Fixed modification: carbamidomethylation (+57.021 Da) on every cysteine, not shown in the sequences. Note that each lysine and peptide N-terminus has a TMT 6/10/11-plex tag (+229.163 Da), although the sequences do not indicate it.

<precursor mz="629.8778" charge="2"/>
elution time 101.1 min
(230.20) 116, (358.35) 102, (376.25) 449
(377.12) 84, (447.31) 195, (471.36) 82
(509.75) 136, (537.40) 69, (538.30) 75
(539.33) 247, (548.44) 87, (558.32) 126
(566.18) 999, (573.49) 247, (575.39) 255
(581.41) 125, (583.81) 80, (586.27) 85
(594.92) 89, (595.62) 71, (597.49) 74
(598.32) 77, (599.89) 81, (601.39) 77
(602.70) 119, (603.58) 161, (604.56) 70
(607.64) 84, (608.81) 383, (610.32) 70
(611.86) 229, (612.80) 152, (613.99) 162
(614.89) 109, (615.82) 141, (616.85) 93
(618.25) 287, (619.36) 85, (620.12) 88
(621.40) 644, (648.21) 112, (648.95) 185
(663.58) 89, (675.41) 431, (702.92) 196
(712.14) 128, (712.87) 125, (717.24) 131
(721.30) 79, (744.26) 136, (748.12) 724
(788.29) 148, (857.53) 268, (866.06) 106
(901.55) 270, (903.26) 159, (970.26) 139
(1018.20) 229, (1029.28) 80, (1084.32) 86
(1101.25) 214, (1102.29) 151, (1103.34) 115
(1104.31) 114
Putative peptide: QLSWLINR (fairly confident, 90%)
Mass error: +1.1 ppm | Explained intensity: 10% | Bonds covered: 5 of 7 | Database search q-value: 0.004 | From protein: Lysine-specific demethylase 2B (KDM2B, Q8NHM5) | Residues: 1140-1147 | Precursor neutral mass: 1257.741 Da | Stretches of unproven order: I6-R8
Marked peaks:
* 788.29 = y6
* 901.55 = y7
* 358.35 = b1
* 471.36 = b2
* 558.32 = b3
* 744.26 = b4
* 857.53 = b5

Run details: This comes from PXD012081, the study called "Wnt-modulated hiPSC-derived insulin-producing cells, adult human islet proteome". Sample from Homo sapiens. Conditions of this sample: run type: fraction series; material: hiPSC-derived pancreatic endocrine cells and adult pancreatic islets (mixed in TMT pool); extract: basic pH reversed-phase peptide fraction. The digestion used trypsin. The instrument was Orbitrap Fusion, and the fragmentation method was CID. MS2 resolution: low (0.5 m/z tolerance).